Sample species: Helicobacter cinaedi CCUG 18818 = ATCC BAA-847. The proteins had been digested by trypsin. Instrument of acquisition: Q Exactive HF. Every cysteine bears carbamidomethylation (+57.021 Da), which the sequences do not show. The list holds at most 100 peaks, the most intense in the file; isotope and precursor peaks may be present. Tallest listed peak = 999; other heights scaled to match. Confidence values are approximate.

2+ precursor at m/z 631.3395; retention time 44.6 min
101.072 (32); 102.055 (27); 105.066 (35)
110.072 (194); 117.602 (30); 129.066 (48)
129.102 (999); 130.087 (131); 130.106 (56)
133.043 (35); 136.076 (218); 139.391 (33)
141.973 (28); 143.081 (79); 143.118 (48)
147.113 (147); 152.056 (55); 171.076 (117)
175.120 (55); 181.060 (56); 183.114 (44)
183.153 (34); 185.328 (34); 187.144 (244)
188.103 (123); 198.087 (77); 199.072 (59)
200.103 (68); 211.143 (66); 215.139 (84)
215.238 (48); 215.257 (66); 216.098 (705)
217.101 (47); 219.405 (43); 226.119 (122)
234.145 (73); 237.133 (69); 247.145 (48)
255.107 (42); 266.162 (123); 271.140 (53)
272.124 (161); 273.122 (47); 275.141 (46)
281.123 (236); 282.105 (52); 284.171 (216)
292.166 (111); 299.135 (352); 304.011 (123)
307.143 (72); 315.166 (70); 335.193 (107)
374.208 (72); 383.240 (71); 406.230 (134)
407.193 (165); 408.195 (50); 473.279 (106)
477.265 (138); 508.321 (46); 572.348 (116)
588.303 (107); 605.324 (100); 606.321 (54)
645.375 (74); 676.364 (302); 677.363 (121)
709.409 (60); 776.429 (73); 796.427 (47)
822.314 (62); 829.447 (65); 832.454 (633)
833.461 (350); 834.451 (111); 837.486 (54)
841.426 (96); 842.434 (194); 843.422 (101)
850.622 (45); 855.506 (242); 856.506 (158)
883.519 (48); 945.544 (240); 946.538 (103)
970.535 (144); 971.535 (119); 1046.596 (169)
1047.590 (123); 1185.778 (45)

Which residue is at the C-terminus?
Residue: lysine (K).

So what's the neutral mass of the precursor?
Neutral mass: 1260.664 Da; formula: (m/z − 1.00728) × 2.

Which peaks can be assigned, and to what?
y1 +K = 147.113, y2 +S = 234.145, y3 +T = 335.193, y4 +A = 406.230, y5 +A = 477.265, y6 +Q = 605.324, y7 +A = 676.364, y9 +GV = 832.454, y10 +I = 945.544, y11 +T = 1046.596, b2 +NT = 216.098, y1-H2O = 129.102, y1-NH3 = 130.087, y6-NH3 = 588.303, b2-H2O = 198.087, b2-NH3 = 199.072, b3-H2O = 299.135, a2 = 188.103, int. AQA = 271.140, imm Q = 101.072, y1-H2O iso1 = 130.106, b2 iso1 = 217.101, y7 iso1 = 677.363, y9 iso1 = 833.461

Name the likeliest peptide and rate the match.
NTTIGVAQAATSK (prob. 99%)

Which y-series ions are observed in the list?
y1, y2, y3, y4, y5, y6, y7, y9, y10 and y11.

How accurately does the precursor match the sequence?
The calculated m/z equals 631.3410; accordingly, the error equals -2.3 ppm.

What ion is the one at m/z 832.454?
It is y9 at m/z 832.454: the last 9 residues (GVAQAATSK), charge 1+.